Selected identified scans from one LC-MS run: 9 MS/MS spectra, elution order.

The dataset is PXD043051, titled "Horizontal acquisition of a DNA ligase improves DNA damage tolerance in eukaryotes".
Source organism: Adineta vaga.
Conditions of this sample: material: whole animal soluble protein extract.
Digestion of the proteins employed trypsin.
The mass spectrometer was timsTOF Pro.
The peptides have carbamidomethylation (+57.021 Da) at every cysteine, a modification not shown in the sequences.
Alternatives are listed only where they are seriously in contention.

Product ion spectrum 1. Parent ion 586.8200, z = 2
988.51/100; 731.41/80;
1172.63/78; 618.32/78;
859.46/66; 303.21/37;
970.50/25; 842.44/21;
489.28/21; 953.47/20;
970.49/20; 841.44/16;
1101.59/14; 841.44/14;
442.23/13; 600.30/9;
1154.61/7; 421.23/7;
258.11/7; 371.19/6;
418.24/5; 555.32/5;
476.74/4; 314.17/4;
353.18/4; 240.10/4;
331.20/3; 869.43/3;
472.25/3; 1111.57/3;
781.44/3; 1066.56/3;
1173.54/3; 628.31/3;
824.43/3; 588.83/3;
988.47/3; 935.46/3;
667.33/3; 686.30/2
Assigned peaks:
303.21	y2 +KR
418.24	y3 +D
489.28	y4 +A
618.32	y5 +E
731.41	y6 +I
859.46	y7 +Q
988.51	y8 +E
1101.59	y9 +I
314.17	b3 +AIE
442.23	b4 +Q
555.32	b5 +I
472.25	y4-NH3
842.44	y7-NH3
421.23	y7-H2O^2
970.50	y8-H2O
667.33	b6-NH3
1172.63	precursor
240.10	int(EQ-H2O)
258.11	int(EQ)
353.18	int(IEQ-H2O)
371.19	int(IEQ)
Putative peptide: AIEQIEADKR
Match confidence: 99%
PTMs: none; Explained intensity: 82%; Residues the ladder does not order: K9-R10

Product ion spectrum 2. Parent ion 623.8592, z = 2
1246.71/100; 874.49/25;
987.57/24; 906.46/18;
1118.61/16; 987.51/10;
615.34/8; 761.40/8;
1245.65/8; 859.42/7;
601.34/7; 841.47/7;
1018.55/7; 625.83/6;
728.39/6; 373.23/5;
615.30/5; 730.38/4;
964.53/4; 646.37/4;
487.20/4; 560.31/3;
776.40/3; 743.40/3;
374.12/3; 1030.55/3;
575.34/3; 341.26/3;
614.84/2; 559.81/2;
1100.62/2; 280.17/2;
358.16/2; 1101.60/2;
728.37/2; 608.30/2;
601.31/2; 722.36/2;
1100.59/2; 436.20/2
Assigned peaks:
646.37	y5
761.40	y6 +D
874.49	y7 +I
987.57	y8 +I
1118.61	y9 +M
559.81	y9^2
373.23	b3 +KMI
601.34	b5 +ID
730.38	b6 +E
859.42	b7 +E
987.51	b8 +K
1100.59	b9 +I
743.40	y6-H2O
1101.60	y9-NH3
615.34	precursor-NH3^2
1246.71	precursor
358.16	int(IDE)
374.12	int(DEE)
487.20	int(IDEE)
Putative peptide: KMIIDEEKIK
Match confidence: 99%
PTMs: none; Explained intensity: 72%; Residues the ladder does not order: none

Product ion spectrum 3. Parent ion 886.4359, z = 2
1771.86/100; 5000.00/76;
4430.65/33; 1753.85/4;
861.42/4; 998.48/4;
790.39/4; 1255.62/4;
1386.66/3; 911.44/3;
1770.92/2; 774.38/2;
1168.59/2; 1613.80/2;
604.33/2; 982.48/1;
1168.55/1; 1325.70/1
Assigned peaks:
604.33	y5
790.39	y7 +GE
861.42	y8 +A
998.48	y9 +H
1386.66	y13
1613.80	y16 +GGL
774.38	b9
911.44	b10 +H
982.48	b11 +A
1168.55	b13 +GE
1771.86	precursor
Putative peptide: TGGGLISGMHAGEGLVCR
Match confidence: 90%
PTMs: only the fixed ones; Explained intensity: 51%; Residues the ladder does not order: T1-G2, G3-L5, I6-M9, G12-E13, G14-R18

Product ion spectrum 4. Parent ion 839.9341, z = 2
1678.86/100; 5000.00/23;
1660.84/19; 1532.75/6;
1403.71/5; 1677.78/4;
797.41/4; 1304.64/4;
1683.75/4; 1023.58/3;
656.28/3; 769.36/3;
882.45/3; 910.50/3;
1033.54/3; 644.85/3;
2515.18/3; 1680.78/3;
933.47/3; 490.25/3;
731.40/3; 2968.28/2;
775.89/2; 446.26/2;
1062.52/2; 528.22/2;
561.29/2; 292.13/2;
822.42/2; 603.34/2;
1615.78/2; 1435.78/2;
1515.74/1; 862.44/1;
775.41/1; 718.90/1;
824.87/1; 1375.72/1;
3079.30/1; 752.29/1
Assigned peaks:
490.25	y4
603.34	y5 +L
797.41	y7 +GH
910.50	y8 +L
1023.58	y9 +L
644.85	y11^2 +HQ
1435.78	y12 +F
775.41	y13^2 +N
528.22	b4
656.28	b5 +Q
769.36	b6 +L
882.45	b7 +L
1304.64	b11
1403.71	b12 +V
1532.75	b13 +E
1375.72	a12
1678.86	precursor
Putative peptide: ENFHQLLGHLDVEK
Match confidence: 99%
PTMs: none; Explained intensity: 63%; Residues the ladder does not order: G8-H9

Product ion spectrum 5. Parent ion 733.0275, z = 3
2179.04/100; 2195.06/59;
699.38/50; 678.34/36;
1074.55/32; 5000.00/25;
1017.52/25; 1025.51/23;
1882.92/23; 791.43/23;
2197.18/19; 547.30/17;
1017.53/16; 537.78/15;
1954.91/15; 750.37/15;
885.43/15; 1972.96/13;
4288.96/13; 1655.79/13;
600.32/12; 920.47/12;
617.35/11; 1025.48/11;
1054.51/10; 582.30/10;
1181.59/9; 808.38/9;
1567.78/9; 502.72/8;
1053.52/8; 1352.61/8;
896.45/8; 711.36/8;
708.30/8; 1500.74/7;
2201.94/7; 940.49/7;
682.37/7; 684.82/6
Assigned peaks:
1054.51	y9
684.82	y11^2 +WQ
1655.79	y14 +SLS
885.43	y15^2 +N
1882.92	y16 +I
Putative peptide: QWINSLSWQPLHLDGSCR
Match confidence: 90%
PTMs: only the fixed ones; Explained intensity: 9%; Residues the ladder does not order: Q1-W2, S5-S7, W8-Q9, P10-R18
Further peaks fit a co-eluting peptide: YHVTVVPGDGVGPELMLCVR, 3+, precursor 733.37. Ions: y4 547.30, b5 600.32, y5 678.34, b6 699.38, y7 920.47, y8 1017.52, y9 1074.55

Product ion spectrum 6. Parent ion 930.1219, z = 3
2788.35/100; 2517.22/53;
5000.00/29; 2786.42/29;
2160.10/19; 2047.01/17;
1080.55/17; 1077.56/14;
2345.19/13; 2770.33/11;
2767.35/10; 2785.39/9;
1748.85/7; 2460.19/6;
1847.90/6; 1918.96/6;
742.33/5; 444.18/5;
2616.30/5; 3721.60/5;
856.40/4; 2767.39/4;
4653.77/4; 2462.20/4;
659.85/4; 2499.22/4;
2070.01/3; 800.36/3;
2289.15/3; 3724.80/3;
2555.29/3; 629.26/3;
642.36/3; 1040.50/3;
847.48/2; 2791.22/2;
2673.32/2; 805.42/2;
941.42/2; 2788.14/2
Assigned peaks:
1077.56	y9
1748.85	y14
1847.90	y15 +V
1918.96	y16 +A
2047.01	y17 +Q
2160.10	y18 +L
1080.55	y18^2
2345.19	y20 +GQ
2460.19	y21 +D
2517.22	y22 +G
2616.30	y23 +V
2673.32	y24 +G
444.18	b5
629.26	b7 +GQ
742.33	b8 +L
941.42	b10 +QA
1040.50	b11 +V
856.40	b16^2
2499.22	y22-H2O
2788.35	precursor
Putative peptide: DGVGDGQLQAVYEHELPQIEQTFSK
Match confidence: 90%
PTMs: none; Explained intensity: 68%; Residues the ladder does not order: G6-Q7, Y12-L16, P17-K25

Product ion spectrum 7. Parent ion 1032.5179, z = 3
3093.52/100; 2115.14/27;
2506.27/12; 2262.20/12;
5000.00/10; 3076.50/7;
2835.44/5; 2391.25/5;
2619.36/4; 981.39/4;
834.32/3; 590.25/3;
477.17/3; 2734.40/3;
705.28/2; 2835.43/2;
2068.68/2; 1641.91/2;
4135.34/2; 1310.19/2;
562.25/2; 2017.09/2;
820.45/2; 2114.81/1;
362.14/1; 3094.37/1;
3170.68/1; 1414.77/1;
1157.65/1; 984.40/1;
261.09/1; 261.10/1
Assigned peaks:
1157.65	y9
1641.91	y14
2115.14	y18
2262.20	y19 +F
2391.25	y20 +E
2506.27	y21 +D
2619.36	y22 +I
1310.19	y22^2
2734.40	y23 +D
2835.44	y24 +T
261.09	b2 +ME
362.14	b3 +T
477.17	b4 +D
590.25	b5 +I
705.28	b6 +D
834.32	b7 +E
981.39	b8 +F
562.25	a5
Putative peptide: METDIDEFPQTFQVGSIVFHTEKLKR
Match confidence: 90%
PTMs: none; Explained intensity: 41%; Residues the ladder does not order: M1-E2, P9-F12, Q13-I17, V18-R26

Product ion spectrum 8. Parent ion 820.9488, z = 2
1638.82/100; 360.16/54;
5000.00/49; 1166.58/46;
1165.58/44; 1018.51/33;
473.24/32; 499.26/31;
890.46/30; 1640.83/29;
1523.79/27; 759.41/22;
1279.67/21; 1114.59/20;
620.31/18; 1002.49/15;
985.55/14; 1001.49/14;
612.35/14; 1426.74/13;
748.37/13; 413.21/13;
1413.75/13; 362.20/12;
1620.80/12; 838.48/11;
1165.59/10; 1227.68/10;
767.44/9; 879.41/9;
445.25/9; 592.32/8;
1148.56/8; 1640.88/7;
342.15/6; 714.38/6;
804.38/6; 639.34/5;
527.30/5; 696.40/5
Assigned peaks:
413.21	y3 +EHK
696.40	y6 +LAV
767.44	y7 +A
838.48	y8 +A
985.55	y9 +F
1114.59	y10 +E
1227.68	y11 +I
1413.75	y12 +W
527.30	b4
1640.88	precursor
Putative peptide: NIWIEFAALAVEHK
Match confidence: 90%
PTMs: none; Explained intensity: 13%; Residues the ladder does not order: N1-I2, L9-V11, E12-K14
Further peaks fit a co-eluting peptide: DPFLFQMFIHSQK, 2+, precursor 819.41. Ions: b3 360.16, y3 362.20, b4 473.24, y4 499.26, y5 612.35, b5 620.31, b6 748.37, y6 759.41, b7 879.41, y7 890.46, y8 1018.51, y9 1165.59

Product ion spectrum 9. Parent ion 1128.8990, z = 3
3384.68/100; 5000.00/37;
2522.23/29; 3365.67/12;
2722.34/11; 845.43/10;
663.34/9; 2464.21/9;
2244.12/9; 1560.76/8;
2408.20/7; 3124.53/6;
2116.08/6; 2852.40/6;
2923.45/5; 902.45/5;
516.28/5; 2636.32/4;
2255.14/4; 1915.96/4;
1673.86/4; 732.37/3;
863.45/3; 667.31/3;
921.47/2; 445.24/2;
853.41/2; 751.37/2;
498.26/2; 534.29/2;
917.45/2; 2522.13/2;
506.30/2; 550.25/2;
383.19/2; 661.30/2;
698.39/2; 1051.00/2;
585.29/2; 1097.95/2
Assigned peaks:
667.31	y5
853.41	y7 +SV
732.37	y13^2
1560.76	y14 +P
1673.86	y15 +L
1915.96	y17 +IE
2116.08	y19 +SL
2408.20	y21 +YE
2522.23	y23 +GG
2722.34	y25 +SL
3124.53	y29
534.29	b5
663.34	b6 +E
863.45	b8 +SL
445.24	b4-H2O
516.28	b5-H2O
845.43	b8-H2O
902.45	b9-H2O
506.30	a5
3384.68	precursor
Putative peptide: LFTTAESLGGYESLIELPAVMTHASVPEEHR
Match confidence: 90%
PTMs: none; Explained intensity: 67%; Residues the ladder does not order: L1-F2, T3-A5, S7-L8, Y11-E12, S13-L14, I15-E16, A19-A24, S25-V26, P27-R31